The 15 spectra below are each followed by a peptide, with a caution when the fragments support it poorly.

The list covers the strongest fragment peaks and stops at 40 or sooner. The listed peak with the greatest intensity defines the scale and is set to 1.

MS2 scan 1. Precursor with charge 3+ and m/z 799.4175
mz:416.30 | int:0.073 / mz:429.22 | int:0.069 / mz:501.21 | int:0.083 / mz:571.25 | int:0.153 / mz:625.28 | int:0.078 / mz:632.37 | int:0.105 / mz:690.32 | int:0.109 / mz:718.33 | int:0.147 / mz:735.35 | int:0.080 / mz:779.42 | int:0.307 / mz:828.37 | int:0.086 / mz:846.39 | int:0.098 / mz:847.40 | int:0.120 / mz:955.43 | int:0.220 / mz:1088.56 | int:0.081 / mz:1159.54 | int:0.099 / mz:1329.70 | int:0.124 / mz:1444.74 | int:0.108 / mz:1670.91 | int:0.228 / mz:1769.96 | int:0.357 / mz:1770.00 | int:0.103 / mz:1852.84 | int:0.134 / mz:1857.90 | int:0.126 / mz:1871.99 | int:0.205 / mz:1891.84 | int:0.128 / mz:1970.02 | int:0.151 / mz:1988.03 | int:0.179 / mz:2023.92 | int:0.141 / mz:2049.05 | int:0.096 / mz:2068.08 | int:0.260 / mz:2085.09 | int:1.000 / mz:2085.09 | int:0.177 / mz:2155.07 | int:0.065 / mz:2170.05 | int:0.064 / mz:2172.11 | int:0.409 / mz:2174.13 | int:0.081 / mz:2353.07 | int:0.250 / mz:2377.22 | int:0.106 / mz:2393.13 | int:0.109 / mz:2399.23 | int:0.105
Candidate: none found
Neutral mass: 2395.231 Da

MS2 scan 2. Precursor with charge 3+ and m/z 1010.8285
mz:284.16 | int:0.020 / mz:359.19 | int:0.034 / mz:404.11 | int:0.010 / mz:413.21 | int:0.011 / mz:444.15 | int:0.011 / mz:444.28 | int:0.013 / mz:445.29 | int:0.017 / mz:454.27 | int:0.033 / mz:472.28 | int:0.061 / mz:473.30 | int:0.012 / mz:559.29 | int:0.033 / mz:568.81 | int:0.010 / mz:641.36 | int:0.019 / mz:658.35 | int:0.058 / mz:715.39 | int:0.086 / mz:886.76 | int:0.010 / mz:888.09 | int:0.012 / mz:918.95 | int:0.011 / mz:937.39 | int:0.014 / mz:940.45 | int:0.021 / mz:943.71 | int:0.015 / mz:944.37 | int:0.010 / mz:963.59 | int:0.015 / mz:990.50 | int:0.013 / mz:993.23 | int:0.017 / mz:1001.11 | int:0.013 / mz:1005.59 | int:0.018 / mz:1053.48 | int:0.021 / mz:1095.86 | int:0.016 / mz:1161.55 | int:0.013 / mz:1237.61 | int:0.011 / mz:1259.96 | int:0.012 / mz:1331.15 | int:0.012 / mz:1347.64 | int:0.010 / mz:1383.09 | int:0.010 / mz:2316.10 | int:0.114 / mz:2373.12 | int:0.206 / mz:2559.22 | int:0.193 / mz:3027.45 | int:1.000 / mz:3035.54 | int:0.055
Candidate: ITSAVWGPLGEC[+57.0215]VIAGH[+57.0215]ESGELNQYSAK
Posterior probability: 15%
Could also be: ITSAVWGPLGEC[+57.0215]VIAGHE[+57.0215]SGELNQYSAK 5%; ITSAVWGPLGEC[+57.0215]VIAGHESGE[+57.0215]LNQYSAK 5%; ITSAVWGPLGE[+57.0215]C[+57.0215]VIAGHESGELNQYSAK 5%
Neutral mass: 3029.464 Da
Fragment matches (top candidate): y19²⁺ at 1053.48, y21 at 2316.10, y22 at 2373.12, y23 at 2559.22, b5 at 472.28, b6 at 658.35, b7 at 715.39, b3-H2O at 284.16, b5-H2O at 454.27, a5 at 444.28, internal-TSAV at 359.19

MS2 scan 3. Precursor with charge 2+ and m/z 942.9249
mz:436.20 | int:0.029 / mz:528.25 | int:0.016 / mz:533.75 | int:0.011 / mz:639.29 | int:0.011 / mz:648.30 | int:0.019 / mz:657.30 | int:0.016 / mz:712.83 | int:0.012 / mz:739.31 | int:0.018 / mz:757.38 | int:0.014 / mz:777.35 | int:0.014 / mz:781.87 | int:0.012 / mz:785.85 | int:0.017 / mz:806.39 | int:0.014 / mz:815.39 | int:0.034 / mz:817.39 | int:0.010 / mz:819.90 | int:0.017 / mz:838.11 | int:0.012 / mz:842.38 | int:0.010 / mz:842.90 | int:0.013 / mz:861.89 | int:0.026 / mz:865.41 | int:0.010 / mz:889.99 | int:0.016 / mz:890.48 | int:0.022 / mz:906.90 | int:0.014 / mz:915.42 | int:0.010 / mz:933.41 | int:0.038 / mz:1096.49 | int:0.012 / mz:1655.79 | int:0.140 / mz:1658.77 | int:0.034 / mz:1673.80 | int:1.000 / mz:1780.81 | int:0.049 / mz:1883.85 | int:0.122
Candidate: AELGSGSSTGSSGPATTTC[+57.0215]R with an M+1 precursor
Posterior probability: 85%
Modifications: carbamidomethylation on C19
Share of listed intensity explained: 14%
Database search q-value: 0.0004
Neutral mass: 1883.835 Da (M+1 peak)
Fragment matches: y3 at 436.20, y7 at 806.39, y17²⁺ at 785.85, y18²⁺ at 842.38, y19²⁺ at 906.90, p-H2O²⁺ at 933.41, p at 1883.85

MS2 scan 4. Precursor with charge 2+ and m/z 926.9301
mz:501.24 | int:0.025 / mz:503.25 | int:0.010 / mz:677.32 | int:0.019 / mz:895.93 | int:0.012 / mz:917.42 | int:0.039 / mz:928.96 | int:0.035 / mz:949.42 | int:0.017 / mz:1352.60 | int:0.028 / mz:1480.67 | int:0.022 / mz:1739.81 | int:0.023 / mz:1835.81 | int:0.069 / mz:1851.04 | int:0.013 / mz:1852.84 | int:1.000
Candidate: PFQQPSGYGSHGYNTGR
Posterior probability: 60%
Neutral mass: 1851.846 Da
Fragment matches: y13 at 1352.60, y14 at 1480.67, b4 at 501.24, p at 1852.84

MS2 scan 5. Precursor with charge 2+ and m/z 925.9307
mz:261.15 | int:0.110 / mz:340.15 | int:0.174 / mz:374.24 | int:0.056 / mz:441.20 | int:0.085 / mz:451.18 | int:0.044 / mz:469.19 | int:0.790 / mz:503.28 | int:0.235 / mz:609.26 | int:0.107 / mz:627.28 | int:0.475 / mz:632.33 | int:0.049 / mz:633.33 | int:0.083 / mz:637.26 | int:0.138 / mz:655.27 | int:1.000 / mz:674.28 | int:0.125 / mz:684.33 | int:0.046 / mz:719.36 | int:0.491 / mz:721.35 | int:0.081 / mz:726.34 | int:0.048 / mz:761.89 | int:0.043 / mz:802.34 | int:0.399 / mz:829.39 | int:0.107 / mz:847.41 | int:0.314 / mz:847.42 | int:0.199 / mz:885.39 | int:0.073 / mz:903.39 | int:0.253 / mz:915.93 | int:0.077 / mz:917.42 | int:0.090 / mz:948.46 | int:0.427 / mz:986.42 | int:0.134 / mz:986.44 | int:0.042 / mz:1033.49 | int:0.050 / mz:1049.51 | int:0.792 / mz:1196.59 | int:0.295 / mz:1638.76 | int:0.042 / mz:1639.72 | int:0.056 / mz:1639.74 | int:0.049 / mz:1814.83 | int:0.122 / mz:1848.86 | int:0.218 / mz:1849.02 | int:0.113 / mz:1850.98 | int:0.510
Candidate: [-18.0106]-EVEEWFTTQSEELNK
Posterior probability: 75%
Neutral mass: 1849.847 Da
Fragment matches: y2 at 261.15, y3 at 374.24, y4 at 503.28, y5 at 632.33, y6 at 719.36, y7 at 847.42, y8 at 948.46, y9 at 1049.51, y10 at 1196.59, b3 at 340.15, b4 at 469.19, b5 at 655.27, b6 at 802.34, b7 at 903.39, b4-H2O at 451.18, b5-H2O at 637.26, b8-H2O at 986.42, a4 at 441.20, a5 at 627.28, p-NH3²⁺ at 917.42

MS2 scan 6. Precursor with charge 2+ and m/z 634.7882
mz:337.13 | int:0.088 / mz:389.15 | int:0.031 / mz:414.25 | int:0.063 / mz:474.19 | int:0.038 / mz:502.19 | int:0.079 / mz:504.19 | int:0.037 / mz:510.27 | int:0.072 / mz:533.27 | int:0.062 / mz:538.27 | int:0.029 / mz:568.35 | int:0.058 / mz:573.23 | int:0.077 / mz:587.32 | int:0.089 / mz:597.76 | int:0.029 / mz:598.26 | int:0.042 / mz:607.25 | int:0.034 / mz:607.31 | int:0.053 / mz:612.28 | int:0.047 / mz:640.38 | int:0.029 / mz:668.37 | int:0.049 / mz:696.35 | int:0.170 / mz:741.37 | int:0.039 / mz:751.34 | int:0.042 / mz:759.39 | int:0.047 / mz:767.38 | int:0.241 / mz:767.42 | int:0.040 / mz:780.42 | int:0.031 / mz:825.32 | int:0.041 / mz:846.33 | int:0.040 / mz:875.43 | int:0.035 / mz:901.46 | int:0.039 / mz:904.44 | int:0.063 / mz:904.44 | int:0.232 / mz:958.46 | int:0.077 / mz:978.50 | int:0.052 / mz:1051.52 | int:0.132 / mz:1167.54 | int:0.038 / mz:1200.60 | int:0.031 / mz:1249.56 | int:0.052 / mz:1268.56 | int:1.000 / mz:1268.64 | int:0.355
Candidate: [+57.0215]-C[+57.0215]FHAWSTFR
Posterior probability: 90%
Modifications: carbamidomethylation on the N-terminus and carbamidomethylation on C1
Share of listed intensity explained: 53%
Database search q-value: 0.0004
Neutral mass: 1267.562 Da
Fragment matches: y4 at 510.27, y5 at 696.35, y6 at 767.38, y7 at 904.44, y8 at 1051.52, b3 at 502.19, b4 at 573.23, b6 at 846.33, b7²⁺ at 474.19, a2 at 337.13, p at 1268.56

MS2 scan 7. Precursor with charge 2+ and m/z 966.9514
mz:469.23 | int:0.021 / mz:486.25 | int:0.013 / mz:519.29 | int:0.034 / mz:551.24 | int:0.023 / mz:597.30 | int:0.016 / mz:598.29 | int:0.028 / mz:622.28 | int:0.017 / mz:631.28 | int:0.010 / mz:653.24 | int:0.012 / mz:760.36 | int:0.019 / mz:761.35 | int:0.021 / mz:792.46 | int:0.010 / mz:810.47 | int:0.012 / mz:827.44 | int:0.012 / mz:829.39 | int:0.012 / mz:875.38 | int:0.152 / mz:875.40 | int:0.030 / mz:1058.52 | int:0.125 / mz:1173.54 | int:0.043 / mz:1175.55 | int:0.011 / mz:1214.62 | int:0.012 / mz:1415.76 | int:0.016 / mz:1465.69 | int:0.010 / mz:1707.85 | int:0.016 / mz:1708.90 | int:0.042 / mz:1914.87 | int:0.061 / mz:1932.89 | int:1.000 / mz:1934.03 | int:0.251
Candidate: PELEQYDPPELADSSSR
Posterior probability: 90%
Modifications: none
Share of listed intensity explained: 70%
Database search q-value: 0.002
Neutral mass: 1931.888 Da
Fragment matches: y5 at 551.24, y6 at 622.28, y10 at 1058.52, y11 at 1173.54, b4 at 469.23, b5 at 597.30, b6 at 760.36, b7 at 875.38, p at 1932.89

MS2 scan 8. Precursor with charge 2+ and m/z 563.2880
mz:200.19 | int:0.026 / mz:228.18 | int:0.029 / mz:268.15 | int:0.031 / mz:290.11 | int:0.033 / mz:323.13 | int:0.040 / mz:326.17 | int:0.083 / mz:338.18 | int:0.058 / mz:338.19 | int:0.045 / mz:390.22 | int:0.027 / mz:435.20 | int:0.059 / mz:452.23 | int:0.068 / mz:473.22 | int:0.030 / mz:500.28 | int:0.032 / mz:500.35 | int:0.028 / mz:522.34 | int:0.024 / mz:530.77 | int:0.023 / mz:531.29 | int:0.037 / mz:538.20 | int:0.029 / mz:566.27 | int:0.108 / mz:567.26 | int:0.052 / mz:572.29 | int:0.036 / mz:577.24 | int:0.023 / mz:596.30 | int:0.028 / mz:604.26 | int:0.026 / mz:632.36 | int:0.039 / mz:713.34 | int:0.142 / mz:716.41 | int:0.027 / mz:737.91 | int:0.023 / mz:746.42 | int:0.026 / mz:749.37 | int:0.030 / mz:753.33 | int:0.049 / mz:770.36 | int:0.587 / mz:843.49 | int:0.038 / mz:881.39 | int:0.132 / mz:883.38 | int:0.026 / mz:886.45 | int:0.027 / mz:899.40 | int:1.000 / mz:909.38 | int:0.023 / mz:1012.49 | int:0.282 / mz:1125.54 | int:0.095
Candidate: LLEGFNNYR
Posterior probability: 99%
Modifications: none
Share of listed intensity explained: 69%
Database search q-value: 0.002
Neutral mass: 1124.561 Da
Fragment matches: y3 at 452.23, y4 at 566.27, y5 at 713.34, y6 at 770.36, y7 at 899.40, y8 at 1012.49, y3-NH3 at 435.20, y6-NH3 at 753.33, y7-H2O at 881.39

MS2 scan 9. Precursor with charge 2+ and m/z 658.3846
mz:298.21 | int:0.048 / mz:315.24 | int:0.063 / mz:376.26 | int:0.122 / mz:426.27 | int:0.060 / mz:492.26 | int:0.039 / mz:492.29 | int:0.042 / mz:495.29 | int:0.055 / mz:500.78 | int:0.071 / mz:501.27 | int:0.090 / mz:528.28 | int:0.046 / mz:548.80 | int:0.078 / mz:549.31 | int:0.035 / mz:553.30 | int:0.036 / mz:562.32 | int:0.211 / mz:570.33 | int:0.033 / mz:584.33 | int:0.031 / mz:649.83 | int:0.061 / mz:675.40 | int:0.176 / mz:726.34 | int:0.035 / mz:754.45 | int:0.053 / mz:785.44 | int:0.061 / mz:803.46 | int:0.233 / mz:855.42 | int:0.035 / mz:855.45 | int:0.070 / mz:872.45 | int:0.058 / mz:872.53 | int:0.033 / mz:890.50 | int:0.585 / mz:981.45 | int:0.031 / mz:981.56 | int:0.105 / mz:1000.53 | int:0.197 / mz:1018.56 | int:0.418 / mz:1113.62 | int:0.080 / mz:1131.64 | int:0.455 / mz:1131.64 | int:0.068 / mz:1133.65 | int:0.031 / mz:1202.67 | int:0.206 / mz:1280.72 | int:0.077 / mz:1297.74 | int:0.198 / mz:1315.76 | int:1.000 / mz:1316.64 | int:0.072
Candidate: LALQSQLADTKK
Posterior probability: 99%
Modifications: none
Share of listed intensity explained: 72%
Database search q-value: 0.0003
Neutral mass: 1314.755 Da
Fragment matches: y3 at 376.26, y5 at 562.32, y6 at 675.40, y7 at 803.46, y8 at 890.50, y9 at 1018.56, y10 at 1131.64, y11 at 1202.67, b3 at 298.21, b4 at 426.27, b7 at 754.45, y9-H2O²⁺ at 500.78, y9-NH3²⁺ at 501.27, y10-H2O at 1113.62, b5-H2O at 495.29, p at 1315.76

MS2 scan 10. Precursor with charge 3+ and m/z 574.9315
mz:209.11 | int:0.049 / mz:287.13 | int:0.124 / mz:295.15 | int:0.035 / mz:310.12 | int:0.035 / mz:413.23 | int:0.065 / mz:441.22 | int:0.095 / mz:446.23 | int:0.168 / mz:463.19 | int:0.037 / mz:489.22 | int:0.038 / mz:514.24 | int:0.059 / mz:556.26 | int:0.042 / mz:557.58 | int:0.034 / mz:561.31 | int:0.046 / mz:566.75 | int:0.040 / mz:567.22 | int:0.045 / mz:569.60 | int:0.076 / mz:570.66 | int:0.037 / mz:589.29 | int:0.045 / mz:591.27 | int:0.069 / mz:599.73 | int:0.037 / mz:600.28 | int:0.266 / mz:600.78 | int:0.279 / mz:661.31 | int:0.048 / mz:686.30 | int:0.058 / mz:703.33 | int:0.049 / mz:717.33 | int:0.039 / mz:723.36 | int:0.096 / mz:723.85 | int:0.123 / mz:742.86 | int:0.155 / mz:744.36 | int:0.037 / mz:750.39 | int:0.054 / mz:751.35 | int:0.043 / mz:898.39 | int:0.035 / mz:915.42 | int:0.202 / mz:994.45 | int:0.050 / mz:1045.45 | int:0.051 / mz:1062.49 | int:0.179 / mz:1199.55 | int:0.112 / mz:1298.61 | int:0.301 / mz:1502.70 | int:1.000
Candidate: GYGFVHFET[-18.0106]QEAAER
Posterior probability: 60%
Could also be: GYGFVHFE[-18.0106]TQEAAER 30%
Neutral mass: 1721.773 Da
Fragment matches (top candidate): y4 at 446.23, y6 at 703.33, y8 at 915.42, y9 at 1062.49, y10 at 1199.55, y10²⁺ at 600.28, y11 at 1298.61, y12²⁺ at 723.36, y13 at 1502.70, b6 at 661.31, y2-NH3 at 287.13, y6-NH3 at 686.30, y8-NH3 at 898.39, y9-NH3 at 1045.45, y10-H2O²⁺ at 591.27, y13-H2O²⁺ at 742.86, internal-GFVH at 441.22, y10²⁺+i at 600.78

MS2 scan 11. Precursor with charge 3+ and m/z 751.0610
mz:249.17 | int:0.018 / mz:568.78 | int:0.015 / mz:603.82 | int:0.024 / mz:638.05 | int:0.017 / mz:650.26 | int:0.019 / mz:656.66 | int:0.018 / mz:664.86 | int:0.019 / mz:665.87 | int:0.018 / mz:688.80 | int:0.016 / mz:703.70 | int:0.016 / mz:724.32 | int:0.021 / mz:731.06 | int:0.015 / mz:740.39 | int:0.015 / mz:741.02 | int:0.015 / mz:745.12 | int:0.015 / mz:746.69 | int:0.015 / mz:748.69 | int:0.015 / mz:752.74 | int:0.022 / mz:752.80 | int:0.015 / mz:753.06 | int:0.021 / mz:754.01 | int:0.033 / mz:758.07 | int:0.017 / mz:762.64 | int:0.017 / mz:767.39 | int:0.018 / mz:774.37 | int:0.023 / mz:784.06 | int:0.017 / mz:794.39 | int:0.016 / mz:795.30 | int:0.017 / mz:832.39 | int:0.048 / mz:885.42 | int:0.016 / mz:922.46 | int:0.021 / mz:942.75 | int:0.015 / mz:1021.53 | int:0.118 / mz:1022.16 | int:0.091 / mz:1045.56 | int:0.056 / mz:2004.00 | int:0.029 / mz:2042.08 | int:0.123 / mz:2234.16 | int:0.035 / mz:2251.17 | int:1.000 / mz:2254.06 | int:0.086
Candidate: none found
Neutral mass: 2250.161 Da

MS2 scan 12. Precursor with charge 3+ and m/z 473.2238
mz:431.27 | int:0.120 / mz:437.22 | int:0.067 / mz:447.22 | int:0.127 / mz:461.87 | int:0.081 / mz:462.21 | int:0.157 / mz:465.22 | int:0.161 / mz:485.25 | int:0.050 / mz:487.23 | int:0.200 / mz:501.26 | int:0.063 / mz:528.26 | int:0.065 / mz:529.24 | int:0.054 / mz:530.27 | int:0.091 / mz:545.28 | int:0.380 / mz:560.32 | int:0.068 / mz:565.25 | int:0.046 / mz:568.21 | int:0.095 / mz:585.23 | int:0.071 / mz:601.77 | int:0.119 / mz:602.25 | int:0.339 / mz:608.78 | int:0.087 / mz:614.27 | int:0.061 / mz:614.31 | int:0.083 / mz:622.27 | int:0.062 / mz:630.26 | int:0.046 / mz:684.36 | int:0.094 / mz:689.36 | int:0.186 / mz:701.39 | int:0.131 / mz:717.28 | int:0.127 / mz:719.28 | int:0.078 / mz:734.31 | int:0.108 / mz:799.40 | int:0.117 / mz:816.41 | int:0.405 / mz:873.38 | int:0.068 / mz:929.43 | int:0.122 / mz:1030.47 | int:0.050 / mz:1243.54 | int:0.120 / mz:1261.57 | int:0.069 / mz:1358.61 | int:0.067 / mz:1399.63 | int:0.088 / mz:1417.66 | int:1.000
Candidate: [+57.0215]-RGTDDDRPSWR
Posterior probability: 50%
Could also be: RGTD[+57.0215]DDRPSWR 20%
Neutral mass: 1416.650 Da
Fragment matches (top candidate): y4 at 545.28, y5 at 701.39, y6 at 816.41, b4 at 487.23, b5 at 602.25, b6 at 717.28, b7 at 873.38, b9²⁺ at 529.24, b10 at 1243.54, b10²⁺ at 622.27, y4-NH3 at 528.26, y5-NH3 at 684.36, y6-NH3 at 799.40, y9-H2O²⁺ at 565.25, b5-NH3 at 585.23, p at 1417.66

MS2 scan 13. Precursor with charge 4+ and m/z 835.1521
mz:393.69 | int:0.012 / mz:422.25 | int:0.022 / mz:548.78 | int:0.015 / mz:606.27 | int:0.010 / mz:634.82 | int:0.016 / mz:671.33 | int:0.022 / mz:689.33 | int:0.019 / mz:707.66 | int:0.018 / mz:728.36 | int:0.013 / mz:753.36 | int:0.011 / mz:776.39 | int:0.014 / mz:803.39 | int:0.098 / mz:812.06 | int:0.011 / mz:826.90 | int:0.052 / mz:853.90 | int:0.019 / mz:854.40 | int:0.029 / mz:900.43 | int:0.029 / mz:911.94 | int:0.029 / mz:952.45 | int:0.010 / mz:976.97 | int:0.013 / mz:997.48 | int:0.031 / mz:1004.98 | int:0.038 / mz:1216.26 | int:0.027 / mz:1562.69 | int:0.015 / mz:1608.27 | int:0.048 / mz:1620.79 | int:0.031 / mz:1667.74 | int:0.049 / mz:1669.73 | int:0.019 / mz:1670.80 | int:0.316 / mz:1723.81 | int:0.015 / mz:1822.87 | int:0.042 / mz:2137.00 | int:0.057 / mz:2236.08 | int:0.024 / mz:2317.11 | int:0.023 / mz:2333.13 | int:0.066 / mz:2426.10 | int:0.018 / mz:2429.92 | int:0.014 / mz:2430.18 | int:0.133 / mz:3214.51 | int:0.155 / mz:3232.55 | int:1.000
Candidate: [+57.0215]-RPQYSNPPVQGEVMENADNQGAGEQGRPVR
Posterior probability: 35%
Neutral mass: 3336.579 Da
Fragment matches: y12²⁺ at 634.82, b5 at 689.33, b6 at 803.39, b7 at 900.43, b8 at 997.48, b9²⁺ at 548.78, b5-H2O at 671.33

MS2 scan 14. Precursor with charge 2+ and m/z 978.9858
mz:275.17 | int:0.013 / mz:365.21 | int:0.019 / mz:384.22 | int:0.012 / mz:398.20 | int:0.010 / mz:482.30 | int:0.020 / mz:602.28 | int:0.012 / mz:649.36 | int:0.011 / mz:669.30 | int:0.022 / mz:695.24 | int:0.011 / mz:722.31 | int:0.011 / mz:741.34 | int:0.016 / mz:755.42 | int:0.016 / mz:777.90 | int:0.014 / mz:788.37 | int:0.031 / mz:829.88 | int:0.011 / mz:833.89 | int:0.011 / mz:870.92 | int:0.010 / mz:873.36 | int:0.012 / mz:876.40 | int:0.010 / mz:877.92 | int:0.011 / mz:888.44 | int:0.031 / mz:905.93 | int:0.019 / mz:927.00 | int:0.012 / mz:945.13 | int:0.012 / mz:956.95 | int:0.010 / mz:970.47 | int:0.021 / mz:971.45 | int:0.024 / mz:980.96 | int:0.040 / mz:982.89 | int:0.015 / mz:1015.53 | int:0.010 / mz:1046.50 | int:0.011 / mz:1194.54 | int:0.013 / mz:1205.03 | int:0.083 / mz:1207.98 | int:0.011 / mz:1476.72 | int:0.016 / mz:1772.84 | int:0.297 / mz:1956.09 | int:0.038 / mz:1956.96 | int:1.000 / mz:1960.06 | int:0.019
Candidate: ALPTVANSTGPHAASC[+57.0215]FGAK
Posterior probability: 85%
Modifications: carbamidomethylation on C16
Share of listed intensity explained: 74%
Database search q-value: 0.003
Neutral mass: 1955.957 Da
Fragment matches: y3 at 275.17, y6 at 669.30, y12²⁺ at 602.28, y18 at 1772.84, b5 at 482.30, b19²⁺ at 905.93, y17-NH3²⁺ at 829.88, y18-H2O²⁺ at 877.92, b4-H2O at 365.21, b7-H2O at 649.36, p-NH3²⁺ at 970.47, p at 1956.96

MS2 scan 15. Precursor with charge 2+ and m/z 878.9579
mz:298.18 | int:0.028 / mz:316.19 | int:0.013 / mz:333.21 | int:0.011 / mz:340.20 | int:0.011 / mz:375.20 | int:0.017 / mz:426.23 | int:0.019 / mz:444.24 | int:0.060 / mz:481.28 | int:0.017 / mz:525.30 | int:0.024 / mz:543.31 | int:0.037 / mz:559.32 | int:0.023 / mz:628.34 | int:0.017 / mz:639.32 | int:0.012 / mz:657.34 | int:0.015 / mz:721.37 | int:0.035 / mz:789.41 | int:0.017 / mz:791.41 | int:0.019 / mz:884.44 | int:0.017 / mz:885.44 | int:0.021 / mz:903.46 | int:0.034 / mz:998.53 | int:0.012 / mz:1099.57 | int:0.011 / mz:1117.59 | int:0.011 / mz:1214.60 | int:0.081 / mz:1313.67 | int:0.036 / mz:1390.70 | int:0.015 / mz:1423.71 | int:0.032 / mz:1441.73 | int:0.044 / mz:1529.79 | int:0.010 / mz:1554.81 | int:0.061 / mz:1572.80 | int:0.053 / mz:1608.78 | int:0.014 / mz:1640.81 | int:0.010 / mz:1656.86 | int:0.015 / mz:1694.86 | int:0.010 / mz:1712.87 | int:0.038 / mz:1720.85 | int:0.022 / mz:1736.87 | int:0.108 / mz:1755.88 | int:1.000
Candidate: TTLQVD[-18.0106]TLNTELAAER
Posterior probability: 65%
Could also be: TTLQVDT[-18.0106]LNTELAAER 15%
Neutral mass: 1755.901 Da
Fragment matches (top candidate): y3 at 375.20, y5 at 559.32, y7 at 789.41, y8 at 903.46, y10 at 1117.59, y11 at 1214.60, y12 at 1313.67, y12²⁺ at 657.34, y13 at 1441.73, y13²⁺ at 721.37, y14 at 1554.81, b3 at 316.19, b4 at 444.24, b5 at 543.31, y8-H2O at 885.44, y9-H2O at 998.53, y10-H2O at 1099.57, y13-H2O at 1423.71, b3-H2O at 298.18, b4-H2O at 426.23, b5-H2O at 525.30

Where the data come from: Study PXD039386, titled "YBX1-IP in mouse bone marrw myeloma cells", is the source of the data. The sample analysed here came from Mus musculus. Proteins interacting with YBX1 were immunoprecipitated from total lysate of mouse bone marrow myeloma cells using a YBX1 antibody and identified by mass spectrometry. Conditions of this sample: material: bone marrow myeloma cells; treatment: immunoprecipitation with anti-YBX1 antibody; extract: YBX1 immunoprecipitate, in-gel trypsin digest. The protease used was trypsin. Data were collected with CID fragmentation on Q Exactive HF.